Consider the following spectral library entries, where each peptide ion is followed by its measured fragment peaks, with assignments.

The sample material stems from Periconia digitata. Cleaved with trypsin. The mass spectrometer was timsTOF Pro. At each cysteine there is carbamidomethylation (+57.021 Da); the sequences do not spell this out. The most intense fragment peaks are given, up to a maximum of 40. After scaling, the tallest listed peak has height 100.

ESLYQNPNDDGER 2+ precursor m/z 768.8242
* 330.16 / 5 [b3]
* 361.18 / 2 [y3]
* 475.22 / 6 [b4-H2O]
* 493.23 / 6 [b4]
* 591.23 / 2 [y5]
* 593.29 / 2 [a5]
* 603.27 / 6 [b5-H2O]
* 621.28 / 8 [b5]
* 660.79 / 4 [y11^2]
* 661.29 / 9
* 690.31 / 3
* 697.29 / 4
* 699.29 / 5
* 701.29 / 2
* 705.28 / 5 [y6]
* 717.32 / 3 [b6-H2O]
* 718.30 / 7 [b6-NH3]
* 735.33 / 13 [b6]
* 751.32 / 4
* 775.42 / 2
* 785.30 / 2 [y7-NH3]
* 802.33 / 64 [y7]
* 898.36 / 3 [y8-H2O]
* 900.35 / 2
* 916.37 / 54 [y8]
* 1027.40 / 7 [y9-NH3]
* 1044.43 / 27 [y9]
* 1089.47 / 2
* 1207.49 / 26 [y10]
* 1262.53 / 42
* 1303.52 / 3
* 1407.60 / 5 [y12]
* 1483.58 / 3
* 1486.59 / 4
* 1502.63 / 5
* 1518.64 / 15
* 1520.62 / 6
* 1536.64 / 100 [precursor]
* 1538.70 / 54
* 1540.72 / 2
Chance of being right: 99%

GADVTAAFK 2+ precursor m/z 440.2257
* 244.09 / 4 [b3]
* 294.18 / 4 [y2]
* 315.16 / 1
* 363.20 / 1
* 365.22 / 2 [y3]
* 369.17 / 1
* 398.20 / 2
* 403.53 / 3
* 434.23 / 2
* 436.25 / 6 [y4]
* 452.24 / 7
* 458.22 / 3
* 462.25 / 2
* 492.22 / 2
* 511.26 / 2
* 534.23 / 2
* 537.30 / 59 [y5]
* 566.31 / 2
* 567.27 / 12
* 572.29 / 2
* 582.30 / 6
* 595.78 / 1
* 605.29 / 2
* 631.28 / 2
* 636.37 / 40 [y6]
* 643.30 / 2
* 681.28 / 3
* 698.31 / 11
* 733.39 / 5 [y7-H2O]
* 735.39 / 1
* 751.40 / 100 [y7]
* 775.36 / 2
* 829.35 / 2
* 861.43 / 3
* 887.39 / 2
* 904.51 / 2
* 936.42 / 3
* 993.45 / 1
* 1111.50 / 7
* 1208.57 / 20
Chance of being right: 99%